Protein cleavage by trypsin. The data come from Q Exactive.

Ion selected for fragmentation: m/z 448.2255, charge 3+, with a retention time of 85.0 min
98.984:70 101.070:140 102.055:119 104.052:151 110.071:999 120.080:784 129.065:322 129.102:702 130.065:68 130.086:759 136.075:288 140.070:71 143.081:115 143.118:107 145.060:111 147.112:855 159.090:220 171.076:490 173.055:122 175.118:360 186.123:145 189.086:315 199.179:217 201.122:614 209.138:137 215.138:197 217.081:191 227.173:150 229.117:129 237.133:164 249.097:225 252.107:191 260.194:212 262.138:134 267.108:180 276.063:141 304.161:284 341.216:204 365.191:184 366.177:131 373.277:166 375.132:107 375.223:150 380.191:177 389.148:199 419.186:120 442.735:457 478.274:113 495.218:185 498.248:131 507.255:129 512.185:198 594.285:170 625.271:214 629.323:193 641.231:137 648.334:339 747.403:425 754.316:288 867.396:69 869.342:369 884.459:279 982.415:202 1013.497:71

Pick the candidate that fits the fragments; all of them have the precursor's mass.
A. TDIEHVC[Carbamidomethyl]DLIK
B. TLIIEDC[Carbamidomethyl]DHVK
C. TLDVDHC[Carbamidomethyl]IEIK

A, namely TDIEHVC[Carbamidomethyl]DLIK. Matched ions (b and y): 10 for A, 2 for B and 5 for C.

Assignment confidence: very strong
Annotation:
imm. E 102.055
imm. H 110.071
y(1)-H2O 129.102
y(1)-NH3 130.086
y(1) 147.112
a(2) 189.086
b(2) 217.081
y(2) 260.194
internal EHV 366.177
y(3) 373.277
internal VC[Carbamidomethyl]D 375.132
internal IEH 380.191
internal C[Carbamidomethyl]DL 389.148
y(7) 2+ 442.735
internal DIEH 495.218
y(8)-H2O 2+ 498.248
y(8) 2+ 507.255
internal HVC[Carbamidomethyl]D 512.185
y(5) 648.334
y(6) 747.403
y(7) 884.459
y(8) 1013.497